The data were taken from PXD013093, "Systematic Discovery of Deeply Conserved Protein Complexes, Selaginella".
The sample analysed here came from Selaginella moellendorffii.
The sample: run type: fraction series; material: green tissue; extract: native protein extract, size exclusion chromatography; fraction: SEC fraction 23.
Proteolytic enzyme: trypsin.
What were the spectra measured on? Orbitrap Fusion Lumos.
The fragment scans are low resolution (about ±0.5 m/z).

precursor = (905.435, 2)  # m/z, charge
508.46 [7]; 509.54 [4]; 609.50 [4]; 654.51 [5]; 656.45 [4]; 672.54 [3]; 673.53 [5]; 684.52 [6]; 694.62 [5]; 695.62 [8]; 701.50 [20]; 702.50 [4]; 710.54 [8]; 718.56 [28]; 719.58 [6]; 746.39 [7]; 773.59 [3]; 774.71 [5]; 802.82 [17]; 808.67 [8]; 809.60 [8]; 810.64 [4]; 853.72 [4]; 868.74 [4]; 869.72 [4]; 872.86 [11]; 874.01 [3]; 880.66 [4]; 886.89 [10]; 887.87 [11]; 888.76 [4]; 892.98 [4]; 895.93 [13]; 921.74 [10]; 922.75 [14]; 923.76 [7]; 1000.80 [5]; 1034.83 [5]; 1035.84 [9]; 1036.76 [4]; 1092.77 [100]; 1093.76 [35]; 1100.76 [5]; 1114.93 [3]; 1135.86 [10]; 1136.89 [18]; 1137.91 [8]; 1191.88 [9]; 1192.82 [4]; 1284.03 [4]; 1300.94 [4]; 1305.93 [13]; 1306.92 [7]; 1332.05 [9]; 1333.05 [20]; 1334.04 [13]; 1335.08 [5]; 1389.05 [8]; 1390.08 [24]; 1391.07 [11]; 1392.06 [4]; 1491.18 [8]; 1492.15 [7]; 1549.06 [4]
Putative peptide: NFGWNVPDGITFEWK, high, 99%
Theoretical neutral mass: 1808.8522 Da; Share of listed intensity explained: 40%; Bond coverage: 7 of 14; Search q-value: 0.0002; Precursor neutral mass: 1808.855 Da
Fragment annotation:
508.46 [7] = ?; 509.54 [4] = ?; 609.50 [4] = y4; 654.51 [5] = ?; 656.45 [4] = ?; 672.54 [3] = ?; 673.53 [5] = ?; 684.52 [6] = ?; 694.62 [5] = ?; 695.62 [8] = ?; 701.50 [20] = b6-NH3; 702.50 [4] = b6-NH3+i; 710.54 [8] = y5; 718.56 [28] = b6; 719.58 [6] = b6+i; 746.39 [7] = ?; 773.59 [3] = ?; 774.71 [5] = ?; 802.82 [17] = ?; 808.67 [8] = ?; 809.60 [8] = ?; 810.64 [4] = ?; 853.72 [4] = ?; 868.74 [4] = ?; 869.72 [4] = ?; 872.86 [11] = ?; 874.01 [3] = ?; 880.66 [4] = y7; 886.89 [10] = ?; 887.87 [11] = ?; 888.76 [4] = ?; 892.98 [4] = ?; 895.93 [13] = ?; 921.74 [10] = ?; 922.75 [14] = ?; 923.76 [7] = ?; 1000.80 [5] = ?; 1034.83 [5] = ?; 1035.84 [9] = ?; 1036.76 [4] = ?; 1092.77 [100] = y9; 1093.76 [35] = y9+i; 1100.76 [5] = b10; 1114.93 [3] = ?; 1135.86 [10] = ?; 1136.89 [18] = ?; 1137.91 [8] = ?; 1191.88 [9] = y10; 1192.82 [4] = y10+i; 1284.03 [4] = ?; 1300.94 [4] = ?; 1305.93 [13] = y11; 1306.92 [7] = y11+i; 1332.05 [9] = ?; 1333.05 [20] = ?; 1334.04 [13] = ?; 1335.08 [5] = ?; 1389.05 [8] = ?; 1390.08 [24] = ?; 1391.07 [11] = ?; 1392.06 [4] = ?; 1491.18 [8] = ?; 1492.15 [7] = ?; 1549.06 [4] = y13